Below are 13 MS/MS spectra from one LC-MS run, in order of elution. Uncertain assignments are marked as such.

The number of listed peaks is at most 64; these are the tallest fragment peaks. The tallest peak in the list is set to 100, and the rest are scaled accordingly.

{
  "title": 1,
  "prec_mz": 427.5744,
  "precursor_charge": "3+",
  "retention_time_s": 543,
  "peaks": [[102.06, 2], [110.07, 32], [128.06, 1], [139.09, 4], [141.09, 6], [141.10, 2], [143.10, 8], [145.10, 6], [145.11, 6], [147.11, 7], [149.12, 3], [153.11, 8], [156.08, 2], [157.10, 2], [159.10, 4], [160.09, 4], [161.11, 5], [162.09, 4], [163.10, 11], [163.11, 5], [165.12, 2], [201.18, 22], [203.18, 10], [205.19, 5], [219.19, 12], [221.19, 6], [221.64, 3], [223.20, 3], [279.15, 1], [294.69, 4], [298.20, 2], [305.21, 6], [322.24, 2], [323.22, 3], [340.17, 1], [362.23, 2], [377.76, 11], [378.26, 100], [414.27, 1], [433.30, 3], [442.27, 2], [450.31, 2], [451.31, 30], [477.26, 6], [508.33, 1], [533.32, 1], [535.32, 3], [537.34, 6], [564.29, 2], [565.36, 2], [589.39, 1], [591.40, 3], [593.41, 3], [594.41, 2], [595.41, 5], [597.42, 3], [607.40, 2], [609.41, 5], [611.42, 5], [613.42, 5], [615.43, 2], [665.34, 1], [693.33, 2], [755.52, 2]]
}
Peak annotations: no ion series assigned
ID: unassigned

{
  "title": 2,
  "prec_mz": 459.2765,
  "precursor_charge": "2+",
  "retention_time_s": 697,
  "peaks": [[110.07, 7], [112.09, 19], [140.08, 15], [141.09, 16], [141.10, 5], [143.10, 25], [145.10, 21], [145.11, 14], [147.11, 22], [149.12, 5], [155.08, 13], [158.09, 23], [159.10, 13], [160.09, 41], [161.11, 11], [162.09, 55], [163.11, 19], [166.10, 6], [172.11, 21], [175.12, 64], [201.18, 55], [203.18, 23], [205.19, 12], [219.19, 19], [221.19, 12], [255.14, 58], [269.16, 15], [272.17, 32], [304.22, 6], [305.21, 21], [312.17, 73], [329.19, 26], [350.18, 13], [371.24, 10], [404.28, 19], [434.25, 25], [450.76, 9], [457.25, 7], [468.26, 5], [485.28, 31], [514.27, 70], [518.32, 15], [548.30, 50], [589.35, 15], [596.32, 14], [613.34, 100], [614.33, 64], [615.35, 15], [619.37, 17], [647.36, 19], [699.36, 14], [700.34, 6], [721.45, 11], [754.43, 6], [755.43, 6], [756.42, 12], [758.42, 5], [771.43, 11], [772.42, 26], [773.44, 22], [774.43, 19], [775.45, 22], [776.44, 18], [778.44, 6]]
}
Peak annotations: 175.12 y1 +R, 329.19 y3 +PG, 457.25 y5 +GA, 514.27 y6 +G, 404.28 b1 +(itraq8)-V, 518.32 b3 +GG, 589.35 b4 +A, 158.09 y1-NH3, 312.17 y3-NH3, 450.76 parent-NH3^2+, 112.09 imm R-NH3, 305.21 whole tag
ID: (itraq8)-VGGAPGR (uncertain, 60%)

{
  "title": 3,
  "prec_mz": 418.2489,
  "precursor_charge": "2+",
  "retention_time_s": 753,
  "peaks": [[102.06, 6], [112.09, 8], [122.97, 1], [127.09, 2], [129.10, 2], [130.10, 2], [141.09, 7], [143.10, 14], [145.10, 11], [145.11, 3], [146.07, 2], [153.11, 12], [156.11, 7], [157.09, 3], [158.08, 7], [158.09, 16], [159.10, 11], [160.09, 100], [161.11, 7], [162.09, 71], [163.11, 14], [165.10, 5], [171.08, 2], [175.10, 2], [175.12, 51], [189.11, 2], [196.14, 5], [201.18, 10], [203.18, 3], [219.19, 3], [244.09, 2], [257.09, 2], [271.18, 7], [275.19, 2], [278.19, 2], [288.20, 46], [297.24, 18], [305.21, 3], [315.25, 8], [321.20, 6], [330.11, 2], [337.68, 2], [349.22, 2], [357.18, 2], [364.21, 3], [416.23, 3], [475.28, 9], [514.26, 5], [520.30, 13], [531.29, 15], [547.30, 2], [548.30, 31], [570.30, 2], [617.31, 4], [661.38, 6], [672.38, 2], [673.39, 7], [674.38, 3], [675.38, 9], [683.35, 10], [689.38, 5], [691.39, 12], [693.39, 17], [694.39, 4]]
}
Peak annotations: no ion series assigned
ID: unidentified

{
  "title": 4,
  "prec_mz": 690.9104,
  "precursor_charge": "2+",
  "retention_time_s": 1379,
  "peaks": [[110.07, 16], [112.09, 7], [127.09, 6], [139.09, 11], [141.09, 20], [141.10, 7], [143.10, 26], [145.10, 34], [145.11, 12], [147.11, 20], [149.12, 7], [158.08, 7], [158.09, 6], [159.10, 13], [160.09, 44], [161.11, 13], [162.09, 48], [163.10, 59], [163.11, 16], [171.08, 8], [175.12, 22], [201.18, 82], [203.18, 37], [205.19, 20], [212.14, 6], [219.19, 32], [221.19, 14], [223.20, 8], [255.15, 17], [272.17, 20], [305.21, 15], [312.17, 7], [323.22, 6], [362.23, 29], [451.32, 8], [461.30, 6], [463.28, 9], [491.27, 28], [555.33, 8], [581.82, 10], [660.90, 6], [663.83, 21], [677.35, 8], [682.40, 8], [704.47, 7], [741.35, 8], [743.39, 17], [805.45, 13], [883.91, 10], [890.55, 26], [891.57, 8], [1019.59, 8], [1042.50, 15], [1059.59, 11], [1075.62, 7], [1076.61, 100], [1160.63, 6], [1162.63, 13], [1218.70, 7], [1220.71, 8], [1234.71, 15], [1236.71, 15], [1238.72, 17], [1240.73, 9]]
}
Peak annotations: no ion series assigned
ID: none found

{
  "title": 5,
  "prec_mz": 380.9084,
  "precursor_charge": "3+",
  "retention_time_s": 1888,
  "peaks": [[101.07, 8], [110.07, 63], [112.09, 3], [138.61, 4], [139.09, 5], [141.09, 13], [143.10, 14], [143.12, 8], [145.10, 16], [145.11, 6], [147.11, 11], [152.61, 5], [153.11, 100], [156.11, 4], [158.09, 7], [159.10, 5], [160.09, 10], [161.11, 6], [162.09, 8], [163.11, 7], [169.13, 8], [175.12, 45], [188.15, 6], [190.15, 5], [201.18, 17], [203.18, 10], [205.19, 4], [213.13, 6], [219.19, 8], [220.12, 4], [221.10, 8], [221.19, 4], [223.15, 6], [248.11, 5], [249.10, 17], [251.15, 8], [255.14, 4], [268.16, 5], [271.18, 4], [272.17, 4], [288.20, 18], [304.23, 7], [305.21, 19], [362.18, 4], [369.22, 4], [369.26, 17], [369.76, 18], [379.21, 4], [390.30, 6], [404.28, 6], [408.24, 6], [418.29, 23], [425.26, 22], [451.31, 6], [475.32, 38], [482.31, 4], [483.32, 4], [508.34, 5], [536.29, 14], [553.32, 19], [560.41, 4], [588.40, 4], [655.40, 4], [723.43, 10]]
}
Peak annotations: 175.12 y1 +R, 288.20 y2 +L, 425.26 y3 +H, 213.13 y3^2+, 553.32 y4 +Q, 723.43 y6 +GL, 418.29 b1 +(itraq8)-L, 475.32 b2 +G, 588.40 b3 +L, 158.09 y1-NH3, 271.18 y2-NH3, 408.24 y3-NH3, 536.29 y4-NH3, 390.30 a1, 560.41 a3, 379.21 internal LQH, 101.07 imm Q, 110.07 imm H, 112.09 imm R-NH3
ID: (itraq8)-LGLQHLR (probable, 90%)

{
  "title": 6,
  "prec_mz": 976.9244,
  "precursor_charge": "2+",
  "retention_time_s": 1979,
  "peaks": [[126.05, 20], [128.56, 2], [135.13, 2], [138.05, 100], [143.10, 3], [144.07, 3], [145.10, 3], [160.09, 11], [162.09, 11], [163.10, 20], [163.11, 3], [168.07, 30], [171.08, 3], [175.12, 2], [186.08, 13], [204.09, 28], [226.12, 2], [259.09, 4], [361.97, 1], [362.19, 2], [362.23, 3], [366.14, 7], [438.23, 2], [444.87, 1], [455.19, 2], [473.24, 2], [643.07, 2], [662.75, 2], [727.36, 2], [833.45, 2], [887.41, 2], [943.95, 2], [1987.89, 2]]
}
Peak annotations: no ion series assigned
ID: no confident match

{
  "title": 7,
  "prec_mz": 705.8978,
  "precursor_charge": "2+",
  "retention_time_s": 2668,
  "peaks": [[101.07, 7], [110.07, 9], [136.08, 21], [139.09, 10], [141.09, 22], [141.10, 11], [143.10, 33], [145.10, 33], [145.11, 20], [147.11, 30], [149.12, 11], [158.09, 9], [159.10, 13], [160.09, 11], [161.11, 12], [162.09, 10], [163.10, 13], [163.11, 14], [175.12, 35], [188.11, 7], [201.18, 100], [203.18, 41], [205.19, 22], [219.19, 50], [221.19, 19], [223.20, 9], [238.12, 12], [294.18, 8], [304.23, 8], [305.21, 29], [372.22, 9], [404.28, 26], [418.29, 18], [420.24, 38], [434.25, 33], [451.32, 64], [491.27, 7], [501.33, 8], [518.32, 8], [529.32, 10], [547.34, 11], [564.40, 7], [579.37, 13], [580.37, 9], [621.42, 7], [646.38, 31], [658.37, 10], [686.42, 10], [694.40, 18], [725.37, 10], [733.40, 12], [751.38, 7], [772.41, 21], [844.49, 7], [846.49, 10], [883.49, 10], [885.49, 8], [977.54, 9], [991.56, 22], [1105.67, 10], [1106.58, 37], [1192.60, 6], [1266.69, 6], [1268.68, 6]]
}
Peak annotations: 175.12 y1 +R, 686.42 y6, 844.49 y8 +SA, 991.56 y9 +F, 420.24 b1 +(itraq8)-D, 725.37 b4 +FSA, 158.09 y1-NH3
ID: (itraq8)-DFSAPLTISR (favoured, 65%)

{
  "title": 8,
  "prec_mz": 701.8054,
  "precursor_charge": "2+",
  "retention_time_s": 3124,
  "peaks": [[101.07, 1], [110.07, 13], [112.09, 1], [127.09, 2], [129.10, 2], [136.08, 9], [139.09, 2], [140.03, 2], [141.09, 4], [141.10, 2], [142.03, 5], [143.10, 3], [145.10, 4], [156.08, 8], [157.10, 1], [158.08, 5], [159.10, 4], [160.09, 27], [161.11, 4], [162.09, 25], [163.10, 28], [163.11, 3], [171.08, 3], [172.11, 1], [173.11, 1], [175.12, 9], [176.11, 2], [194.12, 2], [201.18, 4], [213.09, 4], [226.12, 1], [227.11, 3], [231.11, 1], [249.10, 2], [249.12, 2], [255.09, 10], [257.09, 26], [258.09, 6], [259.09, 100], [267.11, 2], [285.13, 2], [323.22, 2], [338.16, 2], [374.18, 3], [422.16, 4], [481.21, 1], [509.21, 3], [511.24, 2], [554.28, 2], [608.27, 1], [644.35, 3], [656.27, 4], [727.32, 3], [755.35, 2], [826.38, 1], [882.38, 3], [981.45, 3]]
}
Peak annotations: no ion series assigned
ID: unidentified

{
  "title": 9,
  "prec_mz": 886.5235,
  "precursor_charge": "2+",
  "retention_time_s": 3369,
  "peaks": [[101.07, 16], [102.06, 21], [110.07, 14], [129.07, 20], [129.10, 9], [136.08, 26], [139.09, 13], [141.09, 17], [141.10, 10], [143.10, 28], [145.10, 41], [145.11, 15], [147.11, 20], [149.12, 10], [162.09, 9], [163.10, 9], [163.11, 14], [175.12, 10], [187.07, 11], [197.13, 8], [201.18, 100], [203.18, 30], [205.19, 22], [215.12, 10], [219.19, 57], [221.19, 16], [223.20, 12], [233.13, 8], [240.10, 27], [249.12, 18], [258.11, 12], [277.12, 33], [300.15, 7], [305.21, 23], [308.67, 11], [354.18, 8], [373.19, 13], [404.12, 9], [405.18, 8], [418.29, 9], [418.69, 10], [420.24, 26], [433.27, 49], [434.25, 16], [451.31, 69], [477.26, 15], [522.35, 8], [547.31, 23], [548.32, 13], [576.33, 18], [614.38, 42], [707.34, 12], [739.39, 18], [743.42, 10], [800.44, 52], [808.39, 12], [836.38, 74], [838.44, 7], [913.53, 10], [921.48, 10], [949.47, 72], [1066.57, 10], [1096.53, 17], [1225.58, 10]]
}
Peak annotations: 451.31 y1 +K(itraq8), 522.35 y2 +A, 420.24 b1 +(itraq8)-D, 477.26 b2 +G, 576.33 b3 +V, 739.39 b4 +Y, 1066.57 b7 +VLD, 548.32 a3, 136.08 imm Y, 305.21 whole tag
ID: (itraq8)-DGVYVLDLAAK(itraq8) (favoured, 80%)

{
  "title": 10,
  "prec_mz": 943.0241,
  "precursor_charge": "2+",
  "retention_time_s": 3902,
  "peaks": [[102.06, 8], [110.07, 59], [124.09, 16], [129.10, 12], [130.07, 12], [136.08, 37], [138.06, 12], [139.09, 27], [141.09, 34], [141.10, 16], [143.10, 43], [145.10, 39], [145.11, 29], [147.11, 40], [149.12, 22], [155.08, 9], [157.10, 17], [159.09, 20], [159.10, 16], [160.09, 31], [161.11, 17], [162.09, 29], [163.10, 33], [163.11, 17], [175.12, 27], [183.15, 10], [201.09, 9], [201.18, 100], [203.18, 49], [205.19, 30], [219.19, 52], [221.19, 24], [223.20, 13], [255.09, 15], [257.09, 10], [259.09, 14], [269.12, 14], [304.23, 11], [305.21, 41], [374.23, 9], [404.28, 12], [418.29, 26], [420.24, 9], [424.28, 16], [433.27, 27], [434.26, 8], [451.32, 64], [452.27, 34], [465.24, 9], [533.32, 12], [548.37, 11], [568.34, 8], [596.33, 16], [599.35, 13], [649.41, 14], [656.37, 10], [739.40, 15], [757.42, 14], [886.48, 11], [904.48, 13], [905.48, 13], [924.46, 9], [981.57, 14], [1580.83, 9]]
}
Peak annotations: 451.32 y1 +K(itraq8), 981.57 y6, 599.35 b2 +(itraq8)-FF, 656.37 b3 +G, 757.42 b4 +T, 904.48 b5 +F, 739.40 b4-H2O, 886.48 b5-H2O, 424.28 a1, 136.08 imm Y, 305.21 whole tag
ID: (itraq8)-FFGTFPGNYVK(itraq8) (probable, 85%)

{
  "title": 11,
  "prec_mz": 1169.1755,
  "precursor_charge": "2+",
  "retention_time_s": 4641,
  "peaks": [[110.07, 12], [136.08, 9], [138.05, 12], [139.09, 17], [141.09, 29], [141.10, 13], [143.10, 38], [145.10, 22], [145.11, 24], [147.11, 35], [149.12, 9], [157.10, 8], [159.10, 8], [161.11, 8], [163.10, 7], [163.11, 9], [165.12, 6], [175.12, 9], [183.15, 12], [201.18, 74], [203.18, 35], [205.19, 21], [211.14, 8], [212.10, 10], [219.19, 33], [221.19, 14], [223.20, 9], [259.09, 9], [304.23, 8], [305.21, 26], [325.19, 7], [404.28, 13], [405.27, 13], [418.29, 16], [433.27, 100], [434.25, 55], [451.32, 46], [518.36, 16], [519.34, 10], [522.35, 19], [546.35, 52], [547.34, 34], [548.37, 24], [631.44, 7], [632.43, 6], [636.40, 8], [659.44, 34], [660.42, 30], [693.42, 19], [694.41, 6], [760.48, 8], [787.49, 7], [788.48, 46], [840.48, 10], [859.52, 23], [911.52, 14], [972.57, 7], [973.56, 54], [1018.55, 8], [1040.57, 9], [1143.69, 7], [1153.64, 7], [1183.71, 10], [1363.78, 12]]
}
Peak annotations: no ion series assigned
ID: no reliable match

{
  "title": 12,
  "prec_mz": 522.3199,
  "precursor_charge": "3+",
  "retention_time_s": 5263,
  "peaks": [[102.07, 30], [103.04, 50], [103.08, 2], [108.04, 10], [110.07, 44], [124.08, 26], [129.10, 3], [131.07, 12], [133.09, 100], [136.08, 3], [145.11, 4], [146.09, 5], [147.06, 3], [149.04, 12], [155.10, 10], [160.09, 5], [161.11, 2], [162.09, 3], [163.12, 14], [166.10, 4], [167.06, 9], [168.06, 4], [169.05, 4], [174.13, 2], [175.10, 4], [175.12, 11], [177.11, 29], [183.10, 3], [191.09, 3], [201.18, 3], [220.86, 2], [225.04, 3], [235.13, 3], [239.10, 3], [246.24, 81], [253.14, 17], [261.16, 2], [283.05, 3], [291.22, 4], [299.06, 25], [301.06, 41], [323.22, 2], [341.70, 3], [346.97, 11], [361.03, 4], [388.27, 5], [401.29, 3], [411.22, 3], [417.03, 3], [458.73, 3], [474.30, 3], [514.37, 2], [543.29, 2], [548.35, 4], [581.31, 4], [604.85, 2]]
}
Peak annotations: no ion series assigned
ID: none found

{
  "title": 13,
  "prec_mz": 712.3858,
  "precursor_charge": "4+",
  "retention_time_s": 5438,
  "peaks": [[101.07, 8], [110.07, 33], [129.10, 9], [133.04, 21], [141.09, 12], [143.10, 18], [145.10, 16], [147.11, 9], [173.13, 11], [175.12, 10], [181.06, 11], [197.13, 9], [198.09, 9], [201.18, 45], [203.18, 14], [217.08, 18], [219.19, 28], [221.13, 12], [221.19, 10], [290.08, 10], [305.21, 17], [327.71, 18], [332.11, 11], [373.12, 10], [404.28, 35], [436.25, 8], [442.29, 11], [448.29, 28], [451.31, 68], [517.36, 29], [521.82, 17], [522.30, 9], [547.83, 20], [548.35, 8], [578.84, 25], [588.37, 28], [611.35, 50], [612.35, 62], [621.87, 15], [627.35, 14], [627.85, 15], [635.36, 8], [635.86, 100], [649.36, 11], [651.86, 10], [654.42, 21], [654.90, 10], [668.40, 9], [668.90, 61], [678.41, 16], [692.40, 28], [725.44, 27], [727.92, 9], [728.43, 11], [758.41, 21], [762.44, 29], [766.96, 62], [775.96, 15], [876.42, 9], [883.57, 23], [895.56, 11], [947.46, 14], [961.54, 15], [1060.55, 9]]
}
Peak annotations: no ion series assigned
ID: unidentified

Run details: The sample was prepared from Homo sapiens. The sample: material: uterosacral ligament connective tissue. Protease used: trypsin. Data were collected on Q Exactive.